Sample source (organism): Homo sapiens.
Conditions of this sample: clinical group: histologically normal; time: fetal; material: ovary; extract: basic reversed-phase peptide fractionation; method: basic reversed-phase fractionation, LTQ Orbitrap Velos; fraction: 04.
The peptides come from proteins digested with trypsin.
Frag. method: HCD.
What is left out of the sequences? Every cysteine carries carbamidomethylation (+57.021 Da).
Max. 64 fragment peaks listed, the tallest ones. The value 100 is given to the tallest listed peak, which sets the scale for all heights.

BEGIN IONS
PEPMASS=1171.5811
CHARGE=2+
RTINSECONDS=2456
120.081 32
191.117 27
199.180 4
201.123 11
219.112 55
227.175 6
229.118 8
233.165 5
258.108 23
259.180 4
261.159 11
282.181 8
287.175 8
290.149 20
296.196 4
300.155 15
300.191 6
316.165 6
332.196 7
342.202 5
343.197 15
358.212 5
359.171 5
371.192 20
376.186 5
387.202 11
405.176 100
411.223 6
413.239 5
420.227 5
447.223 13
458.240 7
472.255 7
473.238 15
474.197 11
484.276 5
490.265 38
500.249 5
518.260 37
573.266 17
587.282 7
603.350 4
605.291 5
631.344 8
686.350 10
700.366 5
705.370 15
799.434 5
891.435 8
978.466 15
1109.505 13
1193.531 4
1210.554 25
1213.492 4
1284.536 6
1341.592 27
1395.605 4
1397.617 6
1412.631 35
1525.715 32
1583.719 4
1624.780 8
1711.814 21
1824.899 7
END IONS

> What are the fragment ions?
420.227,y3 +CLK
705.370,y5 +RE
891.435,y7 +GE
978.466,y8 +S
1109.505,y9 +M
1210.554,y10 +T
1341.592,y11 +M
1412.631,y12 +A
1525.715,y13 +L
1624.780,y14 +V
1711.814,y15 +S
1824.899,y16 +I
219.112,b2 +FA
290.149,b3 +A
405.176,b4 +D
518.260,b5 +I
631.344,b6 +I
1193.531,y10-NH3
1395.605,y12-NH3
500.249,b5-H2O
700.366,b7-H2O
799.434,b8-H2O
191.117,a2
490.265,a5
603.350,a6
199.180,internal II-CO
201.123,internal IS
227.175,internal II
229.118,internal DI
258.108,internal AAD
282.181,internal ISV-H2O
300.155,internal ADI
300.191,internal ISV
342.202,internal DII
371.192,internal AADI
413.239,internal ADII
120.081,immonium F

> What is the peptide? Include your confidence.
FAADIISVLAMTMSGERECLK (prob. 99%)

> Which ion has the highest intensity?
The m/z 405.176 peak is b4, meaning the first 4 residues (FAAD), charge 1+.